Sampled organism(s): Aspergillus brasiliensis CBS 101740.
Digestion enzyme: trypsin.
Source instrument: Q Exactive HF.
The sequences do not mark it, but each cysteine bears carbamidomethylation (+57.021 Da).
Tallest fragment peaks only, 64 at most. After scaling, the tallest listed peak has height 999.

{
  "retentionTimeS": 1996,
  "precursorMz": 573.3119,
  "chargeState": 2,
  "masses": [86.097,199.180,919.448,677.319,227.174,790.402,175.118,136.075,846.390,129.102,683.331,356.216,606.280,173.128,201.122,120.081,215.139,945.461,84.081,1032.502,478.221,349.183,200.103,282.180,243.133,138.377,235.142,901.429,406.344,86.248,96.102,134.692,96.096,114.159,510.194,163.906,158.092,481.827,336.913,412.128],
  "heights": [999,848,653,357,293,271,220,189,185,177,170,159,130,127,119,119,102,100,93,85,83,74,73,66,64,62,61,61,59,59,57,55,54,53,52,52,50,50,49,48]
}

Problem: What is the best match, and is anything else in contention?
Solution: LIELAQESSR 99%

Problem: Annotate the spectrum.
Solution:
86.10 Imm-L/I
158.09 y1-NH3+
175.12 y1+
199.18 a2+
200.10 internal-AQ
215.14 internal-IE-CO
227.17 b2+
243.13 internal-IE
349.18 y3+
356.22 b3+
478.22 y4+
606.28 y5+
677.32 y6+
790.40 y7+
901.43 y8-H2O+
919.45 y8+

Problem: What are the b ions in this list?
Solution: b2 and b3.

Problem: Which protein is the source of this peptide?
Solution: Gfo/Idh/MocA-like oxidoreductase N-terminal domain-containing protein (ASPBRDRAFT_57958, A0A1L9UAE0), residues 344 to 353.

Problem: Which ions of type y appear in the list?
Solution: y1, y3, y4, y5, y6, y7 and y8.